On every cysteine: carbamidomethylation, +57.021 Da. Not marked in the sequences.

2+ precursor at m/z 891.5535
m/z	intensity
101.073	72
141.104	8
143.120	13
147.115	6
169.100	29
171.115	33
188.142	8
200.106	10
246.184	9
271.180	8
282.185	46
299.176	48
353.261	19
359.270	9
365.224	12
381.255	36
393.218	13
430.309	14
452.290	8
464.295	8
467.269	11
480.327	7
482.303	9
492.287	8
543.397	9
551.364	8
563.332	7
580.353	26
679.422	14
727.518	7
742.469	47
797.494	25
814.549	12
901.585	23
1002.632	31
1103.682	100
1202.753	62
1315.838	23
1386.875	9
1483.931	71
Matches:
1. VAQPALVTTSSALLALVK: secure, 99%
Precursor mass error: +14.7 ppm
Bonds covered: 15 of 17
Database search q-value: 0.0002
Precursor neutral mass: 1781.092 Da
Fragment matches: 1103.682 [y11], 101.073 [imm Q], 1483.931 [y15], 1202.753 [y12], 299.176 [b3], 742.469 [y15^2+], 282.185 [internal PAL], 381.255 [internal PALV], 171.115 [b2], 1002.632 [y10], 169.100 [internal PA], 580.353 [b6], 797.494 [y16-18^2+], 901.585 [y9], 1315.838 [y13], 679.422 [b7], 430.309 [y4], 143.120 [a2], 814.549 [y8], 467.269 [b5], 200.106 [internal AQ], 1386.875 [y14], 359.270 [y3], 543.397 [y5], 482.303 [internal PALVT], 246.184 [y2], 271.180 [a3], 141.104 [internal PA-28], 727.518 [y7], 563.332 [b6-17], 147.115 [y1]

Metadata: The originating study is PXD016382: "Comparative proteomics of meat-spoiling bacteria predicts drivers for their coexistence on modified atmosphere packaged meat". Sample conditions: material: bacterial cells; medium: meat simulation medium; time: exponential growth phase. The protease here was trypsin. Fragment spectra were generated by HCD and measured on Q Exactive HF-X.